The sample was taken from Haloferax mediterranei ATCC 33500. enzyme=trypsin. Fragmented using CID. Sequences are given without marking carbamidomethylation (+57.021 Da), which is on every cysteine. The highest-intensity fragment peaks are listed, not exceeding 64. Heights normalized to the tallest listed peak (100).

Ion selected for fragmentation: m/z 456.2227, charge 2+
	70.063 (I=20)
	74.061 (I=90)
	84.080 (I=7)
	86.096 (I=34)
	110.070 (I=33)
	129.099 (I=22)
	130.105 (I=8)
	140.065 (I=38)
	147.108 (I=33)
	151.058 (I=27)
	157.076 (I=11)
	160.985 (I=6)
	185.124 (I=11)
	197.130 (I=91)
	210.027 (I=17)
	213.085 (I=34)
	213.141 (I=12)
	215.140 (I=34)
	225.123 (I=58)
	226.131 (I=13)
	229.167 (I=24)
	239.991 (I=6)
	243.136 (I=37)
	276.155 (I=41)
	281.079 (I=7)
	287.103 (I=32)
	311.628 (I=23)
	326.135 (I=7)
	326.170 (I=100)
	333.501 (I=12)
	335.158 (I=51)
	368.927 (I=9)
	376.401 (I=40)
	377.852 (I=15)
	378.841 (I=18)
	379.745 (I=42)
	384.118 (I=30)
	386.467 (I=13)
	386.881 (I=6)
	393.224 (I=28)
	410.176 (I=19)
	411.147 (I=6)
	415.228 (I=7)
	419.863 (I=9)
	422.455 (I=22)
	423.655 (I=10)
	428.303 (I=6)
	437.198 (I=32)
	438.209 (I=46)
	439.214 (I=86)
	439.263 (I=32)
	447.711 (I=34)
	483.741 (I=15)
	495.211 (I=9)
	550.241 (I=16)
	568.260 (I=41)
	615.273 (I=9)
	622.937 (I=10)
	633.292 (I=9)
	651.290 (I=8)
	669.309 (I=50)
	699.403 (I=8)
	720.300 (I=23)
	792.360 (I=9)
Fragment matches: y2 (276.155), y3 (439.214), y4 (568.260), y5 (669.309), y5 2+ (335.158), b2 (243.136), b2-H2O (225.123), b3-H2O (326.170), a2 (215.140), precursor-NH3 2+ (447.711), imm(T) (74.061), imm(K-NH3) (84.080), imm(L/I) (86.096)
Match: ELTEYEK
Assignment confidence: high, 90%
Mods: none; Calculated monoisotopic mass: 910.4284 Da; Error: +2.7 ppm; Matched intensity: 40%; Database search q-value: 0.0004; Order taken from the database: E1-L2, E6-K7